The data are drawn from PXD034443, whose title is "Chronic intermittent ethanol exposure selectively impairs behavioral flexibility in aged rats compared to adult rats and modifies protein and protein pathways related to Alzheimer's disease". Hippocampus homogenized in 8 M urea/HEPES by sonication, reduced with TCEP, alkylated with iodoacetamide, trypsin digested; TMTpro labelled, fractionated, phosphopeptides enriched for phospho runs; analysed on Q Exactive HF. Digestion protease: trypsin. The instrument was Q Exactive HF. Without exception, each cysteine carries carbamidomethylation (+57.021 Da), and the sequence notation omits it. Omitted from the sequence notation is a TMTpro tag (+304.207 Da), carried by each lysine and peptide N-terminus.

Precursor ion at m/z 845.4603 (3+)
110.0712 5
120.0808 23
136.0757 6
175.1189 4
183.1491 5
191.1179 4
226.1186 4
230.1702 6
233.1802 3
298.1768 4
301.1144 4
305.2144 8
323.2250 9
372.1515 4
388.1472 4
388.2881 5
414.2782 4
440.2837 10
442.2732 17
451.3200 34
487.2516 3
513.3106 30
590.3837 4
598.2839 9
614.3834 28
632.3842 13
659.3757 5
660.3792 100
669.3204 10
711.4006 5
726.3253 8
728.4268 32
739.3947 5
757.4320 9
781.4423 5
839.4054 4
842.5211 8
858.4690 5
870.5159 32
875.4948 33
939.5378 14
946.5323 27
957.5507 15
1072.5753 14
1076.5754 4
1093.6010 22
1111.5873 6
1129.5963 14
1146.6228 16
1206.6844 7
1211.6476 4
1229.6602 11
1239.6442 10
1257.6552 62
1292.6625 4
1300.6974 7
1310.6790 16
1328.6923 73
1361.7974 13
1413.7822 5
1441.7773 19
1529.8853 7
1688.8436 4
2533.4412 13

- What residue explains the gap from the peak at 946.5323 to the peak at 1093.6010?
  Gap of 147.0687 observed, consistent with residue mass 147.0684 for phenylalanine (F).

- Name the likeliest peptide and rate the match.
  HAFPLSN(deam)GQALFAFNYK
Match confidence: 99%

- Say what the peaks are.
  immonium H = 110.0712; immonium F = 120.0808; immonium Y = 136.0757; internal PLS = 298.1768; internal N(deam)GQ = 301.1144; whole tag = 305.2144; internal N(deam)GQA = 372.1515; internal SN(deam)GQ = 388.1472; a1 = 414.2782; b1 = 442.2732; y1 = 451.3200; b2 = 513.3106; internal PLSN(deam)GQ = 598.2839; y2 = 614.3834; a3 = 632.3842; b3 = 660.3792; y3-NH3 = 711.4006; y3 = 728.4268; b4 = 757.4320; a5 = 842.5211; y4-NH3 = 858.4690; b5 = 870.5159; y4 = 875.4948; b6-H2O = 939.5378; y5 = 946.5323; b6 = 957.5507; b7 = 1072.5753; y6-NH3 = 1076.5754; y6 = 1093.6010; b8-H2O = 1111.5873; b8 = 1129.5963; y7 = 1206.6844; a9 = 1229.6602; b9-H2O = 1239.6442; b9 = 1257.6552; a10 = 1300.6974; b10-H2O = 1310.6790; b10 = 1328.6923; a11 = 1413.7822; b11 = 1441.7773

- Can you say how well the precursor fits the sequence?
  Theoretical m/z = 845.4611, thus error = -0.9 ppm.

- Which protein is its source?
  phosphatidylinositol-3,5-bisphosphate 3-phosphatase (Mtmr1, A0A8I5Y1D5), residues 227 to 243.

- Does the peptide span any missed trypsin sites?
  No missed sites.

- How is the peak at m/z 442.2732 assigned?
  The peak at m/z 442.2732 is assigned to b1, which represents the first residue (H), charge 1+.